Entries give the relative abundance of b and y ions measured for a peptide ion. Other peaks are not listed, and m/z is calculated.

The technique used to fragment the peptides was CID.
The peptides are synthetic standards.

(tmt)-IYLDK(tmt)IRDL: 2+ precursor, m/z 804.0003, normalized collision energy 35
343.254 10 <b1>
403.230 3 <y3>
437.290 9 <y5++>
506.318 7 <b2>
516.314 2 <y4>
546.347 3 <b5++>
602.889 2 <b6++>
619.402 6 <b3>
632.877 5 <y8++>
680.939 30 <b7++>
734.429 74 <b4>
738.453 100 <b8++>
873.572 65 <y5>
988.599 9 <y6>
1091.687 3 <b5>
1101.683 7 <y7>
1204.771 4 <b6>
1264.746 21 <y8>

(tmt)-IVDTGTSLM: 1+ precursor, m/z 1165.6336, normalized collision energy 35
343.254 10 <b1>
442.323 19 <b2>
557.350 100 <b3>
658.397 22 <b4>
715.419 21 <b5>
816.466 39 <b6>
823.387 3 <y8>
903.498 69 <b7>
1016.583 76 <b8>

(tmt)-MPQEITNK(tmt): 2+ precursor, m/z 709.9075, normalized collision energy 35
361.211 38 <b1>
376.276 8 <y1>
458.263 2 <b2>
490.319 9 <y2>
529.806 11 <y7++>
586.322 4 <b3>
591.366 22 <y3>
704.450 5 <y4>
715.365 6 <b4>
828.449 9 <b5>
833.493 11 <y5>
929.496 6 <b6>
961.552 3 <y6>
1043.539 4 <b7>
1058.604 100 <y7>

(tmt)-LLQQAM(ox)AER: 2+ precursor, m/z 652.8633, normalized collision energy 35
304.162 6 <y2>
343.254 100 <b1>
375.199 15 <y3>
425.198 2 <y7++>
456.338 83 <b2>
481.740 3 <y8++>
522.234 22 <y4>
584.397 73 <b3>
593.271 35 <y5>
712.456 53 <b4>
721.330 37 <y6>
783.493 49 <b5>
849.388 67 <y7>
930.528 41 <b6>
962.472 85 <y8>
1001.565 24 <b7>
1130.608 73 <b8>

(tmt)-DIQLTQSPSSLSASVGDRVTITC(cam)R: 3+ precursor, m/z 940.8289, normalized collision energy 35
345.197 39 <b1>
375.202 2 <y6++>
436.197 5 <y3>
453.253 100 <y7++>
458.281 29 <b2>
510.766 3 <y8++>
539.277 4 <y9++>
549.281 4 <y4>
586.340 58 <b3>
632.327 7 <y11++>
650.329 14 <y5>
667.846 2 <y12++>
699.424 47 <b4>
711.362 6 <y13++>
749.397 22 <y6>
767.904 8 <y14++>
800.472 28 <b5>
811.420 6 <y15++>
854.936 6 <y16++>
903.462 62 <y17++>
905.499 44 <y7>
928.530 26 <b6>
946.978 3 <y18++>
1011.008 26 <y19++>
1015.562 40 <b7>
1036.545 12 <b18++>
1061.531 90 <y20++>
1077.547 5 <y9>
1086.079 5 <b19++>
1112.615 3 <b8>
1118.073 65 <y21++>
1136.603 12 <b20++>
1176.615 1 <y10>
1182.103 58 <y22++>
1193.145 20 <b21++>
1199.647 6 <b9>
1238.645 78 <y23++>
1243.669 11 <b22++>
1286.679 12 <b10>
1323.684 30 <b23++>
1334.685 15 <y12>
1399.763 5 <b11>
1486.795 2 <b12>
1557.832 2 <b13>
1644.864 2 <b14>
1743.933 1 <b15>
1915.981 20 <b17>

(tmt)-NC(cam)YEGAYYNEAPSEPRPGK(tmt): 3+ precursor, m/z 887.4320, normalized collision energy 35
344.213 10 <b1>
376.276 17 <y1>
392.256 86 <y5++>
433.297 7 <y2>
500.293 5 <y7++>
504.244 12 <b2>
530.350 48 <y3>
548.819 31 <y8++>
584.338 100 <y9++>
648.859 5 <y10++>
667.307 7 <b3>
686.451 5 <y4>
705.881 12 <y11++>
783.504 31 <y5>
787.412 29 <y12++>
796.350 40 <b4>
853.371 24 <b5>
868.944 67 <y13++>
904.462 7 <y14++>
912.546 5 <y6>
924.408 45 <b6>
932.973 60 <y15++>
997.495 19 <y16++>
999.578 5 <y7>
1065.973 19 <b16++>
1079.026 26 <y17++>
1087.472 40 <b7>
1096.631 67 <y8>
1143.010 5 <b18++>
1159.042 29 <y18++>
1167.668 19 <y9>
1250.535 14 <b8>
1296.711 5 <y10>
1364.578 10 <b9>
1410.754 7 <y11>
1493.620 43 <b10>
1564.658 19 <b11>
1573.817 10 <y12>
1877.785 26 <b14>